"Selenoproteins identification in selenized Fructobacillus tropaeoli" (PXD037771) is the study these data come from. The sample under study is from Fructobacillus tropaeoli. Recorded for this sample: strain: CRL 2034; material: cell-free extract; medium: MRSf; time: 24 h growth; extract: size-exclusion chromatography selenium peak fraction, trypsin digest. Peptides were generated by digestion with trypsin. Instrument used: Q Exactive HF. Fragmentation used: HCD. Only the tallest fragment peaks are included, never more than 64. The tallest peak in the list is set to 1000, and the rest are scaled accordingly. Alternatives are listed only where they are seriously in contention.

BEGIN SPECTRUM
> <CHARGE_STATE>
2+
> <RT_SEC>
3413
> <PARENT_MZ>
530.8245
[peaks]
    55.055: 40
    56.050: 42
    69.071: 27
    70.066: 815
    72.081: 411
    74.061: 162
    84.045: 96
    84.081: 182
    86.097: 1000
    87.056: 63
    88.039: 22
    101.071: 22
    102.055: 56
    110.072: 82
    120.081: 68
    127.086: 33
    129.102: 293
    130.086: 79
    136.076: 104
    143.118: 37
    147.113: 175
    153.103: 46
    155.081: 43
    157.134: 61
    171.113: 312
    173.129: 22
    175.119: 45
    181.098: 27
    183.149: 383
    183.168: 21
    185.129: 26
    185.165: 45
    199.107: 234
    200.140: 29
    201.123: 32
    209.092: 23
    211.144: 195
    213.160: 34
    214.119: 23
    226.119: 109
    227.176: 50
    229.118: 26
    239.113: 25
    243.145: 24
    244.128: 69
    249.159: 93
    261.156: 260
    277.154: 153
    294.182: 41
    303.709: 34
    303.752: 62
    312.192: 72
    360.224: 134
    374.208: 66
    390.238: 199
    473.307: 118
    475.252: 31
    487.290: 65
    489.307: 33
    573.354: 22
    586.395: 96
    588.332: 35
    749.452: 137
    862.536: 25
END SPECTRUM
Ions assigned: 147.113 (y1+ +K), 261.156 (y2+ +N), 360.224 (y3+ +V), 473.307 (y4+ +L), 586.395 (y5+ +L), 749.452 (y6+ +Y), 862.536 (y7+ +I), 199.107 (b2+ +TP), 312.192 (b3+ +I), 475.252 (b4+ +Y), 588.332 (b5+ +L), 129.102 (y1-H2O+), 130.086 (y1-NH3+), 243.145 (y2-H2O+), 244.128 (y2-NH3+), 181.098 (b2-H2O+), 294.182 (b3-H2O+), 74.061 (a1+), 171.113 (a2+), 183.149 (internal PI-CO), 185.165 (internal LV-CO), 211.144 (internal PI), 213.160 (internal LV), 214.119 (internal VN), 227.176 (internal LL), 249.159 (internal IY-CO), 277.154 (internal IY), 374.208 (internal PIY), 390.238 (internal IYL), 487.290 (internal PIYL), 489.307 (internal YLLV), 70.066 (Imm-P), 72.081 (Imm-V), 84.081 (Imm-K-NH3), 86.097 (Imm-L/I), 87.056 (Imm-N), 136.076 (Imm-Y)
Candidate: TPIYLLVNK
Estimated confidence: near certain, 99%
Other candidates: none found
PTMs: none; Calculated monoisotopic mass: 1059.6328 Da; Backbone bonds with an ion: 7 of 8; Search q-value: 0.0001; Protein match: GTPase Era (era, A0ABM9MSW9); Position in protein: 118-126; Protein's organism: Fructobacillus tropaeoli; Order not fixed by the main ion series: T1-P2